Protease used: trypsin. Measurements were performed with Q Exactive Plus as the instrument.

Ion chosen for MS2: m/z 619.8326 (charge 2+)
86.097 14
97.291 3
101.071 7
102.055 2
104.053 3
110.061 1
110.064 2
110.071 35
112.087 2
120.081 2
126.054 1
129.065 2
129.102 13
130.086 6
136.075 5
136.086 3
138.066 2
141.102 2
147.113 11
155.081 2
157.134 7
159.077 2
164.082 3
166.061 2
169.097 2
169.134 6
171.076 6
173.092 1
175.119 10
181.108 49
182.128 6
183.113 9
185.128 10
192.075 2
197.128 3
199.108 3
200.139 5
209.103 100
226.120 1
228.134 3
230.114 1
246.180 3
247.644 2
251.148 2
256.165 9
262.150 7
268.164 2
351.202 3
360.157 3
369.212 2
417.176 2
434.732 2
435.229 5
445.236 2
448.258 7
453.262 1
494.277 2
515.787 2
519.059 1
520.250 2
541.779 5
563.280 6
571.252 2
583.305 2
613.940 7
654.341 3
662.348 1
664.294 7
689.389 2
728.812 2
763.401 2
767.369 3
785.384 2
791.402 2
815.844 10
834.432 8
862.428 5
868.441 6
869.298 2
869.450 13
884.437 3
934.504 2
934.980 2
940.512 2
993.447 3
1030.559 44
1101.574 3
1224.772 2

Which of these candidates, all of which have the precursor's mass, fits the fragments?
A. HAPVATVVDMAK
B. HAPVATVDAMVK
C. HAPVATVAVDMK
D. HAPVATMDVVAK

HAPVATVDAMVK, candidate B. Match counts for b and y ions: 8 for A, 12 for B, 8 for C and 7 for D.

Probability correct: 0.99
Interpreted peaks: imm(M) = 104.053 | imm(H) = 110.071 | y(1)-H2O = 129.102 | y(1)-NH3 = 130.086 | int(AP-CO) = 141.102 | y(1) = 147.113 | int(AT-H2O) = 155.081 | int(AP) = 169.097 | int(PV-CO) = 169.134 | int(AT) = 173.092 | a(2) = 181.108 | int(PV) = 197.128 | b(2) = 209.103 | y(2) = 246.180 | int(APV) = 268.164 | int(PVAT) = 369.212 | int(VDAM) = 417.176 | y(4) = 448.258 | y(10)++ = 515.787 | y(5) = 563.280 | int(PVATVD) = 583.305 | y(6) = 662.348 | y(7) = 763.401 | b(8) = 791.402 | y(8) = 834.432 | b(9) = 862.428 | y(10) = 1030.559